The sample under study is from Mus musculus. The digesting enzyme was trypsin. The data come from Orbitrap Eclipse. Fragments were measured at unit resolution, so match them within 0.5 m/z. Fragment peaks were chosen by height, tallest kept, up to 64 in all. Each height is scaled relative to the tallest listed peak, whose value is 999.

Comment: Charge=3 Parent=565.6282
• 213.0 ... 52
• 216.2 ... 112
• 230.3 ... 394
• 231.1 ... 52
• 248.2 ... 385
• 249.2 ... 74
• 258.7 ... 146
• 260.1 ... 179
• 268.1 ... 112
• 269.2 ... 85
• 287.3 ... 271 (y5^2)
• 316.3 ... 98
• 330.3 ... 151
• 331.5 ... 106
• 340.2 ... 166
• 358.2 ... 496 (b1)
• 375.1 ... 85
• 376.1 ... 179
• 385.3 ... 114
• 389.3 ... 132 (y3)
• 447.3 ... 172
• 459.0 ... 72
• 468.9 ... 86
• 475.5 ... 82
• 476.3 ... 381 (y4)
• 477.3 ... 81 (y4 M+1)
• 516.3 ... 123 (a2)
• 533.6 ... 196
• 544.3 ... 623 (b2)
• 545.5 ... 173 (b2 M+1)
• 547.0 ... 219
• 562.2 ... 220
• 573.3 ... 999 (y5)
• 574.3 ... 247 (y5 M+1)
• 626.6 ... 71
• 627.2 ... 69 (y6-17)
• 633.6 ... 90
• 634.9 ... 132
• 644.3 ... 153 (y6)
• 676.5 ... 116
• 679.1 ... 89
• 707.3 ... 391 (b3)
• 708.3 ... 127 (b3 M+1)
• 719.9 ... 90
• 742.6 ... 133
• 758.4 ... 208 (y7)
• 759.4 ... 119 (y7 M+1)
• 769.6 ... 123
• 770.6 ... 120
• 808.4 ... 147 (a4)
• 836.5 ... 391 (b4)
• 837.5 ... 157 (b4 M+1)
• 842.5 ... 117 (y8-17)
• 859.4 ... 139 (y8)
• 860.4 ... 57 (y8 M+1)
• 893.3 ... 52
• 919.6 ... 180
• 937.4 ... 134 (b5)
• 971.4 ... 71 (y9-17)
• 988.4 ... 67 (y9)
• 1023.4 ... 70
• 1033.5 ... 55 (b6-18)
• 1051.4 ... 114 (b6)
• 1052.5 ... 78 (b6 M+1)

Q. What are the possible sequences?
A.
* (+229.16)-QWYETNAPSTIR (firm, 99%)

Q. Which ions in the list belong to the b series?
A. b1, b2, b3, b4, b5 and b6.